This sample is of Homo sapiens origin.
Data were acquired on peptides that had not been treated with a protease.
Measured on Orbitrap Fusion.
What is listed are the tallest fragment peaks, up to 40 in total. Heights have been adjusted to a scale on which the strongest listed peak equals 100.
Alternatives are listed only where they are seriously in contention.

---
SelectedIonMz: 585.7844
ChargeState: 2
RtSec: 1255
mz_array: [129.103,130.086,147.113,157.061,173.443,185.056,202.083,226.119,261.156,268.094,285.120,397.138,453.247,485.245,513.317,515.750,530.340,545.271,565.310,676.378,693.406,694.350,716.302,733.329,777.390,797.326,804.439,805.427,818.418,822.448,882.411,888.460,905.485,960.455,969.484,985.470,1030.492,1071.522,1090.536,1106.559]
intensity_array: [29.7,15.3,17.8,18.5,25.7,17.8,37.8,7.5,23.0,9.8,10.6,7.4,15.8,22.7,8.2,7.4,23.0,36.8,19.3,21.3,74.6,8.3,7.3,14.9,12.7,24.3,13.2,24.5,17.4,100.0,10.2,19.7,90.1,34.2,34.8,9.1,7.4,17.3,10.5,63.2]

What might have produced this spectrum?
SNM(ox)EYRINK (99%)

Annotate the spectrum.
129.103 (y1-H2O), 130.086 (y1-NH3), 147.113 (y1), 185.056 (b2-NH3), 202.083 (b2), 261.156 (y2), 285.120 (b3-CH4SO), 453.247 (y7-CH4SO(2+)), 485.245 (y7(2+)), 513.317 (y4-NH3), 530.340 (y4), 676.378 (y5-NH3), 693.406 (y5), 733.329 (b6-CH4SO), 797.326 (b6), 804.439 (y6-H2O), 805.427 (y6-NH3), 822.448 (y6), 905.485 (y7-CH4SO), 960.455 (b8-CH4SO), 969.484 (y7)

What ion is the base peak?
Assignment for m/z 822.448: y6, i.e. the last 6 residues (EYRINK), charge 1+.